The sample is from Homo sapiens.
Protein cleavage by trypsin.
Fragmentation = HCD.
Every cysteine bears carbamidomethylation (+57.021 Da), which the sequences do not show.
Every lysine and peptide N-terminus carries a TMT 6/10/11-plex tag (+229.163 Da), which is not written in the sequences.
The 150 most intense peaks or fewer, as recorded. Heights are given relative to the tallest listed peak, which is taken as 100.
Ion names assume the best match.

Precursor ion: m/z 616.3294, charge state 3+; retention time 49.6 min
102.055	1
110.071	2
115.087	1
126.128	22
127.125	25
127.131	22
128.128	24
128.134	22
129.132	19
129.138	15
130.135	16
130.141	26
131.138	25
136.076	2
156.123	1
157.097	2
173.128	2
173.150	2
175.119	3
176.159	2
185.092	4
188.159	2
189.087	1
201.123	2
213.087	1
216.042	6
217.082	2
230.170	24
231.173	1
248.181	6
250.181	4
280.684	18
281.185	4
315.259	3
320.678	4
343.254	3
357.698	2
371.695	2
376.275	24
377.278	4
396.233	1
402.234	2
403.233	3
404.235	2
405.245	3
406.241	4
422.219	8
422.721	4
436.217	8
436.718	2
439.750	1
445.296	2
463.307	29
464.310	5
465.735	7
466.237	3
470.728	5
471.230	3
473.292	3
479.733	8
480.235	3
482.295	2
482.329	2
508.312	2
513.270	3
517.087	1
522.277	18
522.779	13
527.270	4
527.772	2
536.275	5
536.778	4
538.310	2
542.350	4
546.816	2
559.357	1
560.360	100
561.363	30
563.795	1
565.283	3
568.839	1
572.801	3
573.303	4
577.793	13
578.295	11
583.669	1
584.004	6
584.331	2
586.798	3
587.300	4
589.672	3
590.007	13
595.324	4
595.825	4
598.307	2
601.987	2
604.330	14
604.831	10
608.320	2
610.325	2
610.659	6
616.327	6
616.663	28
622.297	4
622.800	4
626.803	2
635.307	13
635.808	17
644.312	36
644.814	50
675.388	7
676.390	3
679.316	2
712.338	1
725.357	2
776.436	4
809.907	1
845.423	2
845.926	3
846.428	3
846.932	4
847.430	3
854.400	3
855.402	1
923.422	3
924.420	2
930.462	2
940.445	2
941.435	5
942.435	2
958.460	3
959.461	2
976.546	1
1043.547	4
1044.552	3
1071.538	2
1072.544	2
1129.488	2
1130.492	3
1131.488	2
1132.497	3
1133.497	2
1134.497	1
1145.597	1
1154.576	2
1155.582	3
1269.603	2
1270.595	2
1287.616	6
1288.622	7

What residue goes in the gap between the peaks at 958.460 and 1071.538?
Gap 113.078: leucine or isoleucine (L/I), residue mass 113.084.

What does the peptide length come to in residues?
A total of 11 residues.

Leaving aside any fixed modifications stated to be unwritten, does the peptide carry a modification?
Yes, record phosphorylation on Y3.

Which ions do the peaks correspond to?
376.275 [y1 +K], 463.307 [y2 +S], 560.360 [y3 +P], 280.684 [y3^2], 675.388 [y4 +D], 776.436 [y5 +T], 976.546 [y7 +SL], 343.254 [b1 +I], 250.181 [b2^2 +R], 371.695 [b3^2 +Y[Phospho]], 436.217 [b4^2 +E], 958.460 [b5 +S], 479.733 [b5^2], 1071.538 [b6 +L], 536.275 [b6^2], 586.798 [b7^2 +T], 1287.616 [b8 +D], 644.312 [b8^2], 445.296 [y2-H2O], 542.350 [y3-H2O], 482.329 [b2-NH3], 725.357 [b3-NH3], 854.400 [b4-NH3], 940.445 [b5-H2O], 941.435 [b5-NH3], 470.728 [b5-H2O^2], 527.270 [b6-H2O^2], 1154.576 [b7-H2O], 577.793 [b7-H2O^2], 1269.603 [b8-H2O], 1270.595 [b8-NH3], 635.307 [b8-H2O^2], 315.259 [a1], 930.462 [a5], 1043.547 [a6], 583.669 [precursor-H3PO4^3], 610.325 [precursor-H2O^3], 616.327 [precursor^3], 157.097 [internal-PS-CO], 173.128 [internal-SL-CO], 185.092 [internal-PS], 189.087 [internal-ES-CO], 201.123 [internal-SL], 213.087 [internal-DP], 217.082 [internal-ES], 102.055 [imm. E], 136.076 [imm. Y], 216.042 [imm. Y(ph)], 230.170 [tag ion], 126.128 [reporter], 127.125 [reporter], 127.131 [reporter], 128.128 [reporter], 128.134 [reporter], 129.132 [reporter], 129.138 [reporter], 130.135 [reporter], 130.141 [reporter], 131.138 [reporter], 231.173 [tag ion+i], 281.185 [y3^2+i], 377.278 [y1+i], 436.718 [b4^2+i], 464.310 [y2+i], 471.230 [b5-H2O^2+i], 480.235 [b5^2+i], 527.772 [b6-H2O^2+i], 536.778 [b6^2+i], 561.363 [y3+i], 578.295 [b7-H2O^2+i], 587.300 [b7^2+i], 635.808 [b8-H2O^2+i], 644.814 [b8^2+i], 676.390 [y4+i], 855.402 [b4-NH3+i], 942.435 [b5-NH3+i], 959.461 [b5+i], 1044.552 [a6+i], 1072.544 [b6+i], 1155.582 [b7-H2O+i], 1288.622 [b8+i]

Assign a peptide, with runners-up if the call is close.
IRY[Phospho]ESLTDPSK (confident)

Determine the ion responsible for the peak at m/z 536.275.
m/z 536.275 is labelled b6^2, which refers to the first 6 residues (IRYESL), charge 2+.